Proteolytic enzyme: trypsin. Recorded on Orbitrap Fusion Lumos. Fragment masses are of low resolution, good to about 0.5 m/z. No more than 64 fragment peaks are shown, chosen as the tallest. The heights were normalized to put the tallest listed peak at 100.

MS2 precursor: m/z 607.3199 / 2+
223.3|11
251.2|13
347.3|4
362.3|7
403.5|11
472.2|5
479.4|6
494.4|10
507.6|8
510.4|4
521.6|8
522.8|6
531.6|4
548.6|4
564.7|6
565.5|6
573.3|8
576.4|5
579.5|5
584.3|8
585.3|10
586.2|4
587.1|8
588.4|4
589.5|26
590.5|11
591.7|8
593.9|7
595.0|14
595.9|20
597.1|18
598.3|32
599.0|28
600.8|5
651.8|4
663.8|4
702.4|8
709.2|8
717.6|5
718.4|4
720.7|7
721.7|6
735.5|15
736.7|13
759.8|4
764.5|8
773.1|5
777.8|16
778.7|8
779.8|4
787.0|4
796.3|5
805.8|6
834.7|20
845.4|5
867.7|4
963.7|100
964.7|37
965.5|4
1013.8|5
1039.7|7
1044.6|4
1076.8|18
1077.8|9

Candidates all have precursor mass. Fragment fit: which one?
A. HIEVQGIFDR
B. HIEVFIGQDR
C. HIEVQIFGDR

C fits best.

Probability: 99%
Annotation:
963.7 → y(8)+
964.7 → y(8)+ 13C
598.3 → prec-H2O++
589.5 → b(5)-H2O+ or y(5)-H2O+
834.7 → y(7)+
1076.8 → y(9)+
735.5 → y(6)+
251.2 → b(2)+
223.3 → a(2)+
494.4 → y(4)+
1077.8 → y(9)+ 13C
702.4 → b(6)-H2O+
720.7 → b(6)+
362.3 → b(3)-H2O+
1039.7 → b(9)+
479.4 → b(4)+
717.6 → y(6)-H2O+
579.5 → a(5)+
347.3 → y(3)+
867.7 → b(7)+